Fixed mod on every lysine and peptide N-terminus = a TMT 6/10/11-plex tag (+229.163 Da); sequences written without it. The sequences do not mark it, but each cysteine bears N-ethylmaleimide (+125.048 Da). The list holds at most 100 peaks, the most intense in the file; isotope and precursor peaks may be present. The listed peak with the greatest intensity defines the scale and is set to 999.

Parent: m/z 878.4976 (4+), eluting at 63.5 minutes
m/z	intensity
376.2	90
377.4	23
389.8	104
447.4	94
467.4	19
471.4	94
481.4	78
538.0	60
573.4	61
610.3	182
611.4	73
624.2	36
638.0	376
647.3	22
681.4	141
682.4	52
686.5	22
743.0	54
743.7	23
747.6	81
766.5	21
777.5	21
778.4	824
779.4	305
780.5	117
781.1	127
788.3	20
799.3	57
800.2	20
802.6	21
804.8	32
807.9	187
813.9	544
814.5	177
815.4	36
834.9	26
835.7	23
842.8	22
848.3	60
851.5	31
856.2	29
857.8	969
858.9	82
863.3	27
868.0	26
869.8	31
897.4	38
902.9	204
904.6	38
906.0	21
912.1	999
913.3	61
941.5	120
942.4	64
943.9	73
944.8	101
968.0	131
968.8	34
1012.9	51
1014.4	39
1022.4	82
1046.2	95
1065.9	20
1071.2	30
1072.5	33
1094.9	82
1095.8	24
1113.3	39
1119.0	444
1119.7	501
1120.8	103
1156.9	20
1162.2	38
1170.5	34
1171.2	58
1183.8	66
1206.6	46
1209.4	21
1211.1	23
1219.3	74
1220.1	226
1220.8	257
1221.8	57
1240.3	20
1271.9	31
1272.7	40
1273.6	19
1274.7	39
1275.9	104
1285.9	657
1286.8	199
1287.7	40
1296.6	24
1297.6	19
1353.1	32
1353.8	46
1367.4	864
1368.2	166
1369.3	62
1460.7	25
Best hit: SGKTELAEPIAIRPTSETVMYPAYAK
Probability: 99%
Mods: only the fixed ones | Formula: C150[13C]12H263N34[15N]3O46S | Precursor error: +5.7 ppm | Intensity explained: 68% | Backbone bonds with an ion: 13 of 25 | Protein: Bifunctional glutamate/proline--tRNA ligase (Eprs1, Q8CGC7) | Residues: 1107-1132 | Neutral mass: 3509.961 Da | Order not fixed by the main ion series: S1-E5, P9-E17
Peak identities: 912.1 b(21)³⁺, 857.8 b(20)³⁺, 1367.4 b(21)²⁺, 778.4 y(5), 1285.9 b(20)²⁺, 813.9 b(19)³⁺, 1119.0 y(18)²⁺, 638.0 b(8)²⁺, 779.4 y(5)+i, 1220.1 b(19)²⁺, 610.3 y(3), 814.5 b(4)-H2O, 681.4 y(4), 968.0 b(23)³⁺, 781.1 b(18)³⁺, 941.5 y(6), 389.8 y(5)²⁺, 1275.9 y(21)²⁺, 1046.2 b(25)³⁺, 471.4 y(6)²⁺, 447.4 y(2), 376.2 y(1), 1022.4 b(24)³⁺, 1219.3 y(20)²⁺, 611.4 y(3)+i, 1183.8 y(19)²⁺, 942.4 y(6)+i, 682.4 y(4)+i, 1353.8 b(9)-H2O, 1272.7 y(9), 1274.7 b(8), 1072.5 y(7), 377.4 y(1)+i, 1273.6 y(9)+i

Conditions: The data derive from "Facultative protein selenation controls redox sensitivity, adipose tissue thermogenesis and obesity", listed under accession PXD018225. Sample organism: Mus musculus. The proteins underwent trypsin digestion. Tandem mass spectra were obtained on LTQ Orbitrap Velos by means of CID fragmentation. Fragments were measured at unit resolution, so match them within 0.5 m/z.